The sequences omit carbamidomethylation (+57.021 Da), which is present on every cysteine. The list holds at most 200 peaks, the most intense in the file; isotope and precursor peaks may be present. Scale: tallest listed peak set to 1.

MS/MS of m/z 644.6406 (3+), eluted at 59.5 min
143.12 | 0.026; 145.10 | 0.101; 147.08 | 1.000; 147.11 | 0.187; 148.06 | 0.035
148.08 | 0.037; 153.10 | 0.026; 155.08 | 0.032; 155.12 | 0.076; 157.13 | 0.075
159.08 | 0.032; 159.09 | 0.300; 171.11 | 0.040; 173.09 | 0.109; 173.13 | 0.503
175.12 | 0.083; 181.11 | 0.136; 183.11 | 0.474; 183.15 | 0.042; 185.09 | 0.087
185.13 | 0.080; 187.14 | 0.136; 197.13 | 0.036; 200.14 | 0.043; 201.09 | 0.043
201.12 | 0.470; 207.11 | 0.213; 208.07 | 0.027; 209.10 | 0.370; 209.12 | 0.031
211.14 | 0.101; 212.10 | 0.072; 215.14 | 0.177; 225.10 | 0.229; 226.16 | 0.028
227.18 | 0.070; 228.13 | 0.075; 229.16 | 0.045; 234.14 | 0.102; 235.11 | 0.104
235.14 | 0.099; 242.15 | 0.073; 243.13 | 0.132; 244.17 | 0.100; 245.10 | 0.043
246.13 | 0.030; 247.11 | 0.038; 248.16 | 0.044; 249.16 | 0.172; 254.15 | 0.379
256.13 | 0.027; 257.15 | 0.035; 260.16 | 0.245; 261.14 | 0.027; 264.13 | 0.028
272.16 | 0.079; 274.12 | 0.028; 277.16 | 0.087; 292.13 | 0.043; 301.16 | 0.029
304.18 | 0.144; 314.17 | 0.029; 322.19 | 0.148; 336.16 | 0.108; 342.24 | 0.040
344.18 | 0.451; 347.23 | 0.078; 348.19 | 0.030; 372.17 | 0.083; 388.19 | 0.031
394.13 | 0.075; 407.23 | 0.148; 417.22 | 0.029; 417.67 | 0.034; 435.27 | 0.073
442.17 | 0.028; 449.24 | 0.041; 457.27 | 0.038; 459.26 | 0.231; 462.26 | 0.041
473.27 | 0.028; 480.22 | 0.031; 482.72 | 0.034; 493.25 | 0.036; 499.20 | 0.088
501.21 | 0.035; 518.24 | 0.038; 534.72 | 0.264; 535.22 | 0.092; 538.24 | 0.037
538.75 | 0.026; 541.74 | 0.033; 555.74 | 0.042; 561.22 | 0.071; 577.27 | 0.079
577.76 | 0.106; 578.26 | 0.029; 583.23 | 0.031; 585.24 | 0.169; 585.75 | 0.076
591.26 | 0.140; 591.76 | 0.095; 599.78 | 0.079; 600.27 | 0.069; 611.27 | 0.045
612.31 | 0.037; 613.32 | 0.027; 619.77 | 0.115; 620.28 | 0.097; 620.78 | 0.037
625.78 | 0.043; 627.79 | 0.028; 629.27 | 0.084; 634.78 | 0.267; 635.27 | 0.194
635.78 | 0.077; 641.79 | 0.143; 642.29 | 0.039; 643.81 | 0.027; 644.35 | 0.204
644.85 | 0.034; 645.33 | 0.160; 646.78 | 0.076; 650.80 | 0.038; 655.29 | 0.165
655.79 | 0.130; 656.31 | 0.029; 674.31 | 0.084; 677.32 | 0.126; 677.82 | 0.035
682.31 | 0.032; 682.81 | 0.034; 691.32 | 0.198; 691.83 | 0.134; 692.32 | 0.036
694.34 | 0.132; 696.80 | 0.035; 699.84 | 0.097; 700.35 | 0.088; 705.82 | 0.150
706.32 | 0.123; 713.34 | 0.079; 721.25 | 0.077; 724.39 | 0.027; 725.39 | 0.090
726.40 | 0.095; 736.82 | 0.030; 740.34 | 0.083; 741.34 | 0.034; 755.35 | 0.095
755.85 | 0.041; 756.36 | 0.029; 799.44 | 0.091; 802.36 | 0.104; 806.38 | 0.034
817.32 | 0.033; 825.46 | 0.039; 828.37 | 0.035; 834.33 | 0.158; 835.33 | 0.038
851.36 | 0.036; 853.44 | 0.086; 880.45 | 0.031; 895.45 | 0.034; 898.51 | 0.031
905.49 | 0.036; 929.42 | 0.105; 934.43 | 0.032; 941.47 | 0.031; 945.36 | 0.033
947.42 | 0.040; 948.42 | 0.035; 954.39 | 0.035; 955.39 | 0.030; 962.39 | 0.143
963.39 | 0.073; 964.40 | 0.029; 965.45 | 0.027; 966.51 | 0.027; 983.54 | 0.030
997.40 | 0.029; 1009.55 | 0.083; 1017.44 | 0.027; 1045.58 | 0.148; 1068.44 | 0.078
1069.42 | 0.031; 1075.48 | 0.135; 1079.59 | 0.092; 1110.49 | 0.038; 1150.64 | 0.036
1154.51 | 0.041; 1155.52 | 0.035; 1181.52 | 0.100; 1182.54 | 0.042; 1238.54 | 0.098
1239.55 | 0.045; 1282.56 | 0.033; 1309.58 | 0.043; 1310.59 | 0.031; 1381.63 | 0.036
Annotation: 147.08 [y1] | 260.16 [y2] | 201.12 [b2] | 272.16 [b3] | 1017.44 [b9] | 1154.51 [b10] | 577.76 [b10^2] | 634.78 [b11^2] | 1381.63 [b12] | 691.32 [b12^2] | 755.35 [b13^2] | 242.15 [y2-H2O] | 243.13 [y2-NH3] | 740.34 [y12-H2O^2] | 183.11 [b2-H2O] | 254.15 [b3-H2O] | 417.22 [b4-H2O] | 625.78 [b11-H2O^2] | 682.31 [b12-H2O^2] | 682.81 [b12-NH3^2] | 828.37 [b14-NH3^2] | 173.13 [a2] | 244.17 [a3] | 336.16 [internal TAY] | 348.19 [internal AYL] | 449.24 [internal TAYL] | 480.22 [internal DHNL] | 493.25 [internal HNLQ] | 148.08 [y1+i] | 578.26 [b10^2+i] | 691.83 [b12^2+i] | 755.85 [b13^2+i] | 756.36 [b13^2+2i] | 1155.52 [b10+i]
Candidate: VTAYLCGHDHNLQYLQ
Estimated confidence: high, 99%
Mods: only the fixed ones; Error: +0.2 ppm; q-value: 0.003; Protein: Tartrate-resistant acid phosphatase type 5 (ACP5, F6WFF6); Organism: Equus caballus; Observed mass: 1930.900 Da; Order taken from the database: V1-T2, Y4-D9

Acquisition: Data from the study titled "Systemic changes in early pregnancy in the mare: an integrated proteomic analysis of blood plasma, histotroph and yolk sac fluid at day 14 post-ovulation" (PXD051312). Species of origin: Equus caballus. The study examines systemic proteome changes in early equine pregnancy by comparing blood plasma from pregnant and non-pregnant Thoroughbred mares at day 14 after ovulation. Plasma results were aligned with proteomes of uterine fluid (histotroph) and conceptus yolk sac fluid from 14-day pregnant mares. Plasma lysed in Na2CO3 with inhibitors, sonicated, urea/thiourea denatured, reduced (DTT), alkylated (iodoacetamide), Lys-C/trypsin digested, lipids precipitated with formic acid, desalted; processed in batches of 12; LC-MS/MS on Orbitrap (Exactive Plus / Exploris 480). Cleavage enzyme: trypsin. Dissociation method: HCD.